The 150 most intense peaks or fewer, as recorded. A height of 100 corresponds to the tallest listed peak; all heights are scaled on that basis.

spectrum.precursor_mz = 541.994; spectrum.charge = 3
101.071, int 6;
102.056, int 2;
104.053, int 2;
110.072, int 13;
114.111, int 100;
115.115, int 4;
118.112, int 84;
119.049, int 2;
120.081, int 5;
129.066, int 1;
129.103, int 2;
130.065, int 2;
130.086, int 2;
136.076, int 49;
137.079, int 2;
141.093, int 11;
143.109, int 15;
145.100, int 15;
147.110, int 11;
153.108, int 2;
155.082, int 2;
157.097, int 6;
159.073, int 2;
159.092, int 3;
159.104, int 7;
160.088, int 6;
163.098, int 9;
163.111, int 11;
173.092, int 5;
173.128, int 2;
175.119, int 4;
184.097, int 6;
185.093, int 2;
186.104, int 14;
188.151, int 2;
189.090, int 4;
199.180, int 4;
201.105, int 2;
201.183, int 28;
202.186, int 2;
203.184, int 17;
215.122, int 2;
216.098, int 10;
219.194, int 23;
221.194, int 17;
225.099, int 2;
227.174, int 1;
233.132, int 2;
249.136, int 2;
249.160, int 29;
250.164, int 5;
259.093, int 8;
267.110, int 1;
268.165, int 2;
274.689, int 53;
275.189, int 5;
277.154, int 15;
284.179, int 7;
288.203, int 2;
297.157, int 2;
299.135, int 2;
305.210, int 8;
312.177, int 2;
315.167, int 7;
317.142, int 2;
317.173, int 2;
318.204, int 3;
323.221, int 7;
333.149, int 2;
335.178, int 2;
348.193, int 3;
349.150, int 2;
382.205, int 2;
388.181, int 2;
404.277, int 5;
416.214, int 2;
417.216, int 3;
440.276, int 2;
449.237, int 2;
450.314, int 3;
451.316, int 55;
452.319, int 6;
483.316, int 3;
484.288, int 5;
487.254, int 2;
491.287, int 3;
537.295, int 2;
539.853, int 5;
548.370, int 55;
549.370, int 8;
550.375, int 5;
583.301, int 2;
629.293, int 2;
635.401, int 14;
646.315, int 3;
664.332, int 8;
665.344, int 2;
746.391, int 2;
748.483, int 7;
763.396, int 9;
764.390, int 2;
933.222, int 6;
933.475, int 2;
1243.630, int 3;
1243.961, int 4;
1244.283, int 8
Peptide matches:
1. YLATSQVLLSPK[iTRAQ8plex], probability 0.99
Mods: an iTRAQ 8-plex tag on K12
Monoisotopic mass: 1622.9550 Da
Backbone bonds with an ion: 9 of 11
Stretches of unproven order: Y1-L2, S5-Q6
Annotated peaks:
451.316,y1
548.370,y2
274.689,y2++
635.401,y3
318.204,y3++
748.483,y4
277.154,b2
348.193,b3
449.237,b4
664.332,b6
763.396,b7
646.315,b6-H2O
249.160,a2
155.082,internal AT-H2O
157.097,internal SP-CO
173.092,internal AT
185.093,internal SP
199.180,internal LL-CO
216.098,internal SQ
227.174,internal LL
297.157,internal SQV-H2O
299.135,internal TSQ-H2O
315.167,internal SQV
317.142,internal TSQ
388.181,internal ATSQ
416.214,internal TSQV
101.071,immonium Q
136.076,immonium Y
305.210,cleaved tag
114.111,reporter
115.115,reporter
118.112,reporter
137.079,immonium Y isotope
250.164,a2 isotope
275.189,y2++ isotope
452.319,y1 isotope
549.370,y2 isotope
550.375,y2 2nd isotope

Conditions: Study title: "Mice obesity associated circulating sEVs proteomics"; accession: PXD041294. The study asks how obesity changes the protein cargo of circulating small extracellular vesicles (sEVs) and how this affects breast cancer. Plasma sEVs from C57BL/6 mice fed a high fat diet or a matched control diet (4 female and 4 male each) were profiled by iTRAQ 8-plex quantitative proteomics, with all groups pooled into one labelled mixture. Plasma/serum diluted in PBS, differential centrifugation, ultracentrifugation at 160,000 x g with 0.22 µm filtration to isolate sEVs; trypsin digestion, iTRAQ 8-plex labelling, two-dimensional LC, Q Exactive Orbitrap DDA top 20. Recorded for this sample: organism: Mus musculus; strain: C57BL/6; material: circulating small extracellular vesicles from blood; extract: ultracentrifugation-purified small extracellular vesicles, tryptic peptides; diet: control diet and high fat diet samples mixed (iTRAQ). The digest was prepared with trypsin. Recorded on Q Exactive.